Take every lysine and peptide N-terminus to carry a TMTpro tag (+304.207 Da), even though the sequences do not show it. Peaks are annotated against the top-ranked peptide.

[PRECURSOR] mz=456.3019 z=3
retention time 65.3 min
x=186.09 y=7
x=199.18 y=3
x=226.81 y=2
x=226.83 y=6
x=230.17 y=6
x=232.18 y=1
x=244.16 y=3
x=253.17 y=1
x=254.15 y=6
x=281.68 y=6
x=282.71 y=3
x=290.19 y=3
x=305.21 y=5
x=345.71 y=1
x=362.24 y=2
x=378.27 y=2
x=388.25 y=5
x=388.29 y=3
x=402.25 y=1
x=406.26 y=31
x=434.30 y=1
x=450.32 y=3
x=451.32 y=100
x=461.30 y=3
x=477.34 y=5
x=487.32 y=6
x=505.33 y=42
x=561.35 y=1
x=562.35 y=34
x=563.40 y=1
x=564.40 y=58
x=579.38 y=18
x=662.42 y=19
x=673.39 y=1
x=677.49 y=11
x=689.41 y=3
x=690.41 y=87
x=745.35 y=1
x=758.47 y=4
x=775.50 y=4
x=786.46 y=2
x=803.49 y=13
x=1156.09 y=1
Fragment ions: y1 +K = 451.32 | y2 +L = 564.40 | y2++ = 282.71 | y3 +L = 677.49 | b1 +T = 406.26 | b2 +V = 505.33 | b3 +G = 562.35 | b4 +Q = 690.41 | b5 +L = 803.49 | y1-NH3 = 434.30 | b2-H2O = 487.32 | b5-NH3 = 786.46 | a1 = 378.27 | a2 = 477.34 | a4 = 662.42 | a5 = 775.50 | int(GQ) = 186.09 | intact tag = 305.21
Interpretation: TVGQLLK
Assignment confidence: possible
Also possible: TVGQLIK (unlikely)
Measured neutral mass: 1365.884 Da

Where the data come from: enzyme=trypsin. The instrument used was Orbitrap Fusion Lumos.